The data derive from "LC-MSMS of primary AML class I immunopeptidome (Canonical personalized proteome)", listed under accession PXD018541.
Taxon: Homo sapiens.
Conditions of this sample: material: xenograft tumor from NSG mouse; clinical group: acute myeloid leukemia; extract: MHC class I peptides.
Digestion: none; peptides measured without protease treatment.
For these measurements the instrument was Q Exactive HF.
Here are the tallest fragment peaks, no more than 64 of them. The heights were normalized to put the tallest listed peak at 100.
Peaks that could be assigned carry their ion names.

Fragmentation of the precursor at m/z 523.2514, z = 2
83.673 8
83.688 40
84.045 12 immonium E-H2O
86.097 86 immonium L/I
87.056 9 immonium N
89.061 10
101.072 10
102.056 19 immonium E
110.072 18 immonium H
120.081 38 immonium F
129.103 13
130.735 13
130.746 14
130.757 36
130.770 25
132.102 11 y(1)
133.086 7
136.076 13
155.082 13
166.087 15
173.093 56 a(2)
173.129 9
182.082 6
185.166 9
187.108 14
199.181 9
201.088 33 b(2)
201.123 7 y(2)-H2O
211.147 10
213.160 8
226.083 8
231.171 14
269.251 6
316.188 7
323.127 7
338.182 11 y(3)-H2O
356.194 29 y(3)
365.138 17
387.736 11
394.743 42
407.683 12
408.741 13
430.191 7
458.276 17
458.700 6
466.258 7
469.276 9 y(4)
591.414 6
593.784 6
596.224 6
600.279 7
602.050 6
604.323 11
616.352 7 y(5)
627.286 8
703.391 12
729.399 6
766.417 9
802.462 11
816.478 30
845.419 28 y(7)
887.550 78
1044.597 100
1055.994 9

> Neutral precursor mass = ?
Neutral mass = 2 × (m/z − 1.00728) = 1044.488 Da.

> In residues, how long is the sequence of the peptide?
Its length is 9 residues.

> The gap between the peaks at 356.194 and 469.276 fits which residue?
Taking the difference yields 113.082, in agreement with leucine or isoleucine (L/I), residue mass 113.084.

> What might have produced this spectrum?
AENDFLHSL
How sure: 99%

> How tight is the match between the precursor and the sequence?
Compared with the calculated m/z (523.2511), the error amounts to +0.6 ppm.

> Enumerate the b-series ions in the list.
b2.

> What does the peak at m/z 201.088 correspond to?
The peak at m/z 201.088 comes from b(2), that is, the first 2 residues (AE), charge 1+.

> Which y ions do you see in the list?
y1, y3, y4, y5 and y7.